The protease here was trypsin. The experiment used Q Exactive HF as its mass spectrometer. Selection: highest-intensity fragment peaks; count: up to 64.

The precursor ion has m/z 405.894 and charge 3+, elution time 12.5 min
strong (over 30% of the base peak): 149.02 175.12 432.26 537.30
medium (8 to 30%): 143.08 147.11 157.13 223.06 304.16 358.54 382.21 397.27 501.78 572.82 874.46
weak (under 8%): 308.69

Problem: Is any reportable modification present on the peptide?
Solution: Yes, the peptide is modified: deamidation on Q6.

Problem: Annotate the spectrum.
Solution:
y1 +R: 175.12
y2 +E: 304.16
y3 +K: 432.26
y5 2+ +AL: 308.69
y7 +EQ(+0.98): 874.46
y8 2+ +K: 501.78
y9 2+ +A: 537.30
y9 3+: 358.54
y10 2+ +A: 572.82
y10 3+: 382.21
b2 +AA: 143.08

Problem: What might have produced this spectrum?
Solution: AAAKEQ(+0.98)ALKER
Posterior probability: 98%